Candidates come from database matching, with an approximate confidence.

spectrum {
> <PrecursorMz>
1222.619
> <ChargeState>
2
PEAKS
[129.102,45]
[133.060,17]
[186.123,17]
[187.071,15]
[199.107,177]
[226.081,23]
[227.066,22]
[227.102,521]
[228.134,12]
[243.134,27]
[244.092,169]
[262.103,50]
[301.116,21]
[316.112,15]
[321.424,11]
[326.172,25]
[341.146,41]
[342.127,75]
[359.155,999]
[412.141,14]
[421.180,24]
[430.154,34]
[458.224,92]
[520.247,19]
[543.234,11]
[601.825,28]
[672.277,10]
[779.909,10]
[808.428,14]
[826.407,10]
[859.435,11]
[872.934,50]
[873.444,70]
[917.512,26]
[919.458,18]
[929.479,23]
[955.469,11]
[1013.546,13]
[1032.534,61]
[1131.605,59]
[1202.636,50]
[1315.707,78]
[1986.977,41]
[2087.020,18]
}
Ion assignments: 133.060 y1; 186.123 internal GK; 187.071 internal EG; 199.107 internal PE-CO; 227.102 internal PE; 228.134 internal IN; 243.134 internal EI; 244.092 y2-H2O; 262.103 y2; 316.112 internal EGE; 341.146 y3-H2O; 342.127 y3-NH3; 359.155 y3; 421.180 internal PAHD; 430.154 internal NEGE; 458.224 y4; 520.247 internal PAHDV; 601.825 b12 2+; 779.909 b15 2+; 808.428 b16 2+; 872.934 b17 2+; 873.444 b17 2+ isotope; 919.458 b9; 929.479 b18 2+; 1032.534 b10; 1131.605 b11; 1202.636 b12; 1315.707 b13; 1986.977 b19
Putative peptide: VDGKPAHDVIVAINEGEIEVPEN (99%)
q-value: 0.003
Protein: L15 (DASC09_050750, A0AAV5QS56)
Location: 143-165

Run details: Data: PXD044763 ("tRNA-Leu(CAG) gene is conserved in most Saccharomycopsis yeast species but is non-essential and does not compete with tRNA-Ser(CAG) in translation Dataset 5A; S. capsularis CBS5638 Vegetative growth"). The sample under study is from Saccharomycopsis capsularis. Conditions of this sample: strain: CBS5638; material: cells; time: 3 days (vegetative growth); medium: YPD agar. Proteolysis: trypsin. Instrument of acquisition: Q Exactive. Charge deconvolution was applied to those fragments whose charge was readable.